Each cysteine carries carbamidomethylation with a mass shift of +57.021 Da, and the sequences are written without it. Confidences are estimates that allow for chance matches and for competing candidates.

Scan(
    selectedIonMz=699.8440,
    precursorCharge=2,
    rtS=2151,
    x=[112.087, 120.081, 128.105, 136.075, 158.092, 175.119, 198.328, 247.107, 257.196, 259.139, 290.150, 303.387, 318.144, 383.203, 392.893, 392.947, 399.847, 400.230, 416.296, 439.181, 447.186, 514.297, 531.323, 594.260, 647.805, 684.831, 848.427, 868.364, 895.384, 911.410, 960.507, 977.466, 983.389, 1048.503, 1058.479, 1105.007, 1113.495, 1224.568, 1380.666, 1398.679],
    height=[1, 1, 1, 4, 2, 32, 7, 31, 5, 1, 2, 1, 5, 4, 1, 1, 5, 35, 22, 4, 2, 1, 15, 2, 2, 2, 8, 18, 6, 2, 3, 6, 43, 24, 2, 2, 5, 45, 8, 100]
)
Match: no reliable match

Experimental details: The biological source of the sample is Schistosoma mansoni. Sample conditions: material: esophageal fragment of adult worm; time: adult, 45 days after mouse infection. Proteins were proteolysed with trypsin. The mass spectrometer used for acquisition was Q Exactive HF.